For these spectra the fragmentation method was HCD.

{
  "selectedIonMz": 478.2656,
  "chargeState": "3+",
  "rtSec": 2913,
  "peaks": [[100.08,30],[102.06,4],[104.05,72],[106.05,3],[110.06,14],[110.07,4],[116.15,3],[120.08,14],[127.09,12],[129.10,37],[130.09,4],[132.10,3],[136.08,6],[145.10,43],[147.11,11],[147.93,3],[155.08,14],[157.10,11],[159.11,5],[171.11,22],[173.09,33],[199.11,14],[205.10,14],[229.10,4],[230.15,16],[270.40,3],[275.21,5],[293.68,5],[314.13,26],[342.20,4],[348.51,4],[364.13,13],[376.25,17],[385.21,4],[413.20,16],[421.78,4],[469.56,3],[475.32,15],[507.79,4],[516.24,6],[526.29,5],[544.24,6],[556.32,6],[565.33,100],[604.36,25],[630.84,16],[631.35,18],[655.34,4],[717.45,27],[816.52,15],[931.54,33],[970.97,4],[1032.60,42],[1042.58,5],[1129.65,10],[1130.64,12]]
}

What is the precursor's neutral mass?
1431.775 Da, the result of (m/z minus 1.00728) times 3.

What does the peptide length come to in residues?
Its length is 13 residues.

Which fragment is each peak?
147.11 → y1
275.21 → y2
376.25 → y3
475.32 → y4
604.36 → y5
717.45 → y6
816.52 → y7
931.54 → y8
1032.60 → y9
1129.65 → y10
565.33 → y10^2
630.84 → y11^2
173.09 → b2
129.10 → y1-H2O
130.09 → y1-NH3
293.68 → y5-H2O^2
507.79 → y9-H2O^2
556.32 → y10-H2O^2
155.08 → b2-H2O
145.10 → a2
171.11 → internal PT-CO
199.11 → internal PT
229.10 → internal MP
230.15 → internal TK
314.13 → internal PTD
342.20 → internal VLE
413.20 → internal PTDV
526.29 → internal PTDVL
102.06 → immonium E
104.05 → immonium M
631.35 → y11^2 M+1

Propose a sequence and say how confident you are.
- ATMPTDVLEVTKK	99%

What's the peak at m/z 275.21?
The ion observed at m/z 275.21 is y2. It represents the last 2 residues (KK), charge 1+.